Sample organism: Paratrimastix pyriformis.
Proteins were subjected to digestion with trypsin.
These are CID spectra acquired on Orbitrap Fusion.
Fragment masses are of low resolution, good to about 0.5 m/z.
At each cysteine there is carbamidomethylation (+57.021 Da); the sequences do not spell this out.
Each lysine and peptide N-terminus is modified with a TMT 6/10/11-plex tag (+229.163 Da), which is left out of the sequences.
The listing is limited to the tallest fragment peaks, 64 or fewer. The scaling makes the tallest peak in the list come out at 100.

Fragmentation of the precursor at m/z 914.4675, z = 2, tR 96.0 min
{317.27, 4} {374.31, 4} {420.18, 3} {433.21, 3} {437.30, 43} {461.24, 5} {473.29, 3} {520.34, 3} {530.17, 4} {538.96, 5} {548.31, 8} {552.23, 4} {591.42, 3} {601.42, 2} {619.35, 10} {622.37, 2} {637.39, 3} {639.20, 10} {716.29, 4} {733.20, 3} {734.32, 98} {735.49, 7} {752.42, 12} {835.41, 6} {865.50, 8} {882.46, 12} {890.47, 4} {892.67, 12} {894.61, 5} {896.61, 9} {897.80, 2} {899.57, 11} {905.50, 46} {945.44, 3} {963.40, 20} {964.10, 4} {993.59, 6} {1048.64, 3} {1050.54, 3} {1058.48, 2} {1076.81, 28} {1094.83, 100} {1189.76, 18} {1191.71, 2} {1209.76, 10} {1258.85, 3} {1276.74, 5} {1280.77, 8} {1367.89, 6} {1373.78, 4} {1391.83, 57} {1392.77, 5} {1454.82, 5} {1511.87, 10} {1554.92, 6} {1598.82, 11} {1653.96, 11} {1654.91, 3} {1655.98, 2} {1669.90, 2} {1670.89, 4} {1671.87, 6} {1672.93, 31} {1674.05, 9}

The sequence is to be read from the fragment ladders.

A precursor at m/z 914.4675 with charge 2+ means a neutral mass of 1826.920 Da.

With water plus a proton (19.018) as the starting point, the y ladder from the C-terminus reads:
y 437.30: +418.28 = a gap that this step does not resolve
y 552.23: +114.93 = D
y 639.20: +86.97 = S
y 752.42: +113.22 = L/I
y 865.50: +113.08 = L/I
y 993.59: +128.09 = Q
y 1094.83: +101.24 = T
y 1209.76: +114.93 = D
y 1280.77: +71.01 = A
y 1367.89: +87.12 = S
y 1454.82: +86.93 = S
y 1511.87: +57.05 = G
Delta mass, final y ion to intact peptide (MH+): 316.06 = S with the terminal +229.16

b ions in order from the N-terminus, measured from a proton (1.007):
b1 317.27: +316.26 = S with the terminal +229.16
b2 374.31: +57.04 = G
b3 461.24: +86.93 = S
b4 548.31: +87.07 = S
b5 619.35: +71.04 = A
b6 734.32: +114.97 = D
b7 835.41: +101.09 = T
b8 963.40: +127.99 = Q
b9 1076.81: +113.41 = L/I
b10 1189.76: +112.95 = L/I
b11 1276.74: +86.98 = S
b12 1391.83: +115.09 = D
b13 1554.92: +163.09 = Y
b14 1653.96: +99.04 = V
MH+ minus water minus the last b ion: 155.96 = R

Matched peptide: SGSSADTQILSDYVR. Calculated mass: 1826.921 Da. These steps cannot tell L from I.

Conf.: 99%
Explained peaks: [(437.30, "y3"), (552.23, "y4"), (639.20, "y5"), (752.42, "y6"), (865.50, "y7"), (993.59, "y8"), (1094.83, "y9"), (1209.76, "y10"), (1280.77, "y11"), (1367.89, "y12"), (1454.82, "y13"), (1511.87, "y14"), (317.27, "b1"), (374.31, "b2"), (461.24, "b3"), (548.31, "b4"), (619.35, "b5"), (734.32, "b6"), (835.41, "b7"), (963.40, "b8"), (1076.81, "b9"), (1189.76, "b10"), (1276.74, "b11"), (1391.83, "b12"), (1554.92, "b13"), (1653.96, "b14"), (420.18, "y3-NH3"), (622.37, "y5-NH3"), (1191.71, "y10-H2O"), (601.42, "b5-H2O"), (716.29, "b6-H2O"), (945.44, "b8-H2O"), (1058.48, "b9-H2O"), (1258.85, "b11-H2O"), (1373.78, "b12-H2O"), (520.34, "a4"), (591.42, "a5"), (1048.64, "a9"), (905.50, "precursor-H2O^2+"), (1392.77, "b12 iso1"), (1654.91, "b14 iso1")]